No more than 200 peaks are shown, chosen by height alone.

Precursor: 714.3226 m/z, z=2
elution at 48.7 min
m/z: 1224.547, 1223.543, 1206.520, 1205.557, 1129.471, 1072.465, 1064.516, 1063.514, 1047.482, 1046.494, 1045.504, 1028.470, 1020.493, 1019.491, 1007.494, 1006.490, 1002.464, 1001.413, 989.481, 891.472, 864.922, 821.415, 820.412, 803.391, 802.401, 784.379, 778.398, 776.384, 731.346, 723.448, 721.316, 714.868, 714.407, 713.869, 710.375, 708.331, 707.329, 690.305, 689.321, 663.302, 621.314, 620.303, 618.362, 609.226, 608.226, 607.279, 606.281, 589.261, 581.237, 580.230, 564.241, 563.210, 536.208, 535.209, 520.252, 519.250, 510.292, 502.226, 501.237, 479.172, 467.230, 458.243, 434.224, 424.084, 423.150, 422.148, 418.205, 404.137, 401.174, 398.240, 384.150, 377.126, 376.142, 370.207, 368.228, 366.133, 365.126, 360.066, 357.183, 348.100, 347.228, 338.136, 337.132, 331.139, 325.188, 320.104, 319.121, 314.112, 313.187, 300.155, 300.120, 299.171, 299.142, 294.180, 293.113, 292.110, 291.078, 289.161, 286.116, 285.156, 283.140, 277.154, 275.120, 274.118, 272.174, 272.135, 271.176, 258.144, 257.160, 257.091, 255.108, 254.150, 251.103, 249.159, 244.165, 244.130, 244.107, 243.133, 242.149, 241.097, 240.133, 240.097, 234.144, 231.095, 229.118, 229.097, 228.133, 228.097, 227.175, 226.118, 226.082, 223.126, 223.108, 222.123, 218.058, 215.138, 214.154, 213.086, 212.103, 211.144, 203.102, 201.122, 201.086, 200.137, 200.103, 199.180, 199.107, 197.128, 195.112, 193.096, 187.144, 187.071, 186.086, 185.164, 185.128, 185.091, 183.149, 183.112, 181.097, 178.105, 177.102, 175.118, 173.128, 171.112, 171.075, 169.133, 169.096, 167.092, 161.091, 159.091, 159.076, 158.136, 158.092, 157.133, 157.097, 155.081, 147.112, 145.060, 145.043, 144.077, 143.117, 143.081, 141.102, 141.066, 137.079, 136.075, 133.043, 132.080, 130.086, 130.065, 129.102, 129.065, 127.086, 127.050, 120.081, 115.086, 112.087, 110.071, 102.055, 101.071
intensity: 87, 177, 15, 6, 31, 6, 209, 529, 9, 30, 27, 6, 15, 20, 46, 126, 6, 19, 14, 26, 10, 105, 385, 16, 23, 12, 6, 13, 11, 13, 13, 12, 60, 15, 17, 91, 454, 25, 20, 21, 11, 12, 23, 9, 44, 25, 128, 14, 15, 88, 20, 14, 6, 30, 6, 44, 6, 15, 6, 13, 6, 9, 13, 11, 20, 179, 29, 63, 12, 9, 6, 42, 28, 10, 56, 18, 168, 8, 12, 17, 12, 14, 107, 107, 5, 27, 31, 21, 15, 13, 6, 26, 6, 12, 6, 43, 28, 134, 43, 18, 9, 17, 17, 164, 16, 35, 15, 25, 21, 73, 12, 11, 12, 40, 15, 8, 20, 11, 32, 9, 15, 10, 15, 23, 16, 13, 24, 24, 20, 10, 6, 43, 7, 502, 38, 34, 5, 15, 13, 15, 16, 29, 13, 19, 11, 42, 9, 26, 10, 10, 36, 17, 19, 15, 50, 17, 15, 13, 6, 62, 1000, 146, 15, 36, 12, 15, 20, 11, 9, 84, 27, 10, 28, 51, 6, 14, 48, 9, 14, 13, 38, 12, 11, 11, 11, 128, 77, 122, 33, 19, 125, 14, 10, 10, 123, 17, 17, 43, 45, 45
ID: [+57.0215]-FC[+57.0215]GWITSTENR, 80%; or anything else, 20%
Interpreted peaks: 175.118 is y1+, 289.161 is y2+, 418.205 is y3+, 519.250 is y4+, 606.281 is y5+, 707.329 is y6+, 820.412 is y7+, 1006.490 is y8+, 1063.514 is y9+, 1223.543 is y10+, 365.126 is b2+, 422.148 is b3+, 608.226 is b4+, 721.316 is b5+, 158.092 is y1-NH3+, 272.135 is y2-NH3+, 401.174 is y3-NH3+, 501.237 is y4-H2O+, 502.226 is y4-NH3+, 689.321 is y6-H2O+, 690.305 is y6-NH3+, 802.401 is y7-H2O+, 803.391 is y7-NH3+, 1045.504 is y9-H2O+, 1046.494 is y9-NH3+, 1206.520 is y10-NH3+, 404.137 is b3-H2O+, 177.102 is a1+, 337.132 is a2+, 580.230 is a4+, 187.144 is internal IT-CO, 197.128 is internal IT-H2O, 203.102 is internal TE-CO, 213.086 is internal TE-H2O, 215.138 is internal IT, 218.058 is internal C[+57.0215]G, 231.095 is internal TE, 244.107 is internal GW, 102.055 is E immonium, 112.087 is R-NH3 immonium, 120.081 is F immonium, 133.043 is C(cam) immonium, 159.091 is W immonium, 178.105 is a1+ iso1, 338.136 is a2+ iso1, 366.133 is b2+ iso1, 423.150 is b3+ iso1, 520.252 is y4+ iso1, 581.237 is a4+ iso1, 609.226 is b4+ iso1, 708.331 is y6+ iso1, 821.415 is y7+ iso1, 1007.494 is y8+ iso1, 1064.516 is y9+ iso1, 1224.547 is y10+ iso1

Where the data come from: The sample analysed here came from Phaeodactylum tricornutum. Conditions of this sample: material: cells. Enzymatic digestion was performed using trypsin. These spectra were measured on Q Exactive Plus.